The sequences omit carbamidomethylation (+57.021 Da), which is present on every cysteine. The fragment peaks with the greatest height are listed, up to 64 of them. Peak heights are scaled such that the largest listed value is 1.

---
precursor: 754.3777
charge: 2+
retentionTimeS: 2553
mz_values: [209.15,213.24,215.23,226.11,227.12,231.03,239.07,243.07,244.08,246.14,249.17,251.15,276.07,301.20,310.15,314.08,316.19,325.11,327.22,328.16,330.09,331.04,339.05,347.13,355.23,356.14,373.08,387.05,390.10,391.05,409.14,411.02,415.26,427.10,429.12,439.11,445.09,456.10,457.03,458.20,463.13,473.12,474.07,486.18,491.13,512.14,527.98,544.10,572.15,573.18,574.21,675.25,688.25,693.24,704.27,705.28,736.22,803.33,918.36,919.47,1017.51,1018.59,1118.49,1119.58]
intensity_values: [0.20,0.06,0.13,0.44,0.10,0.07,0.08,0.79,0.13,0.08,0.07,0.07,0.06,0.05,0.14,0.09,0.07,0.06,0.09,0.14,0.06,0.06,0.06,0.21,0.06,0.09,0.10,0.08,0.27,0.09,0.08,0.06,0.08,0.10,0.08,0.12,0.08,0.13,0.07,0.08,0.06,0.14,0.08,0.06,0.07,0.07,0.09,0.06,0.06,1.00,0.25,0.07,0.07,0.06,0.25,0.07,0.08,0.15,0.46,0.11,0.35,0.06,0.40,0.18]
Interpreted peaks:
- 226.11: b2-17
- 243.07: b2
- 246.14: y2
- 330.09: y3-17
- 347.13: y3
- 373.08: b3-17
- 390.10: b3
- 391.05: b3 M+1
- 458.20: y4-18
- 463.13: a4
- 473.12: b4-18
- 491.13: b4
- 572.15: b5-18
- 573.18: y5 or b5-17
- 688.25: b6-17
- 704.27: y6
- 705.28: b6
- 803.33: y7
- 918.36: y8
- 919.47: y8 M+1
- 1017.51: y9
- 1018.59: y9 M+1
- 1118.49: y10
- 1119.58: y10 M+1
ID: NQFTVDVMPETVK [99%]
Chemical formula: C66H106N16O22S
Calculated monoisotopic mass: 1506.7388 Da
Precursor mass error: +1.3 ppm
Share of listed intensity explained: 61%
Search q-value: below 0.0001
Protein match: Riboflavin synthase (ribE, P16440)
Position in protein: 56-68
Taxon: Bacillus subtilis
Measured neutral mass: 1506.741 Da

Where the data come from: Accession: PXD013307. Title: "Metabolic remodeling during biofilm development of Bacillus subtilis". Material from Bacillus subtilis subsp. subtilis NCIB 3610 = ATCC 6051 = DSM 10 was analysed. The sample: strain: NCIB 3610; material: pellicle biofilm cells; time: 32 h. Proteins were cut into peptides with trypsin. Precursor fragmentation: HCD. Fragment masses are of low resolution, good to about 0.5 m/z.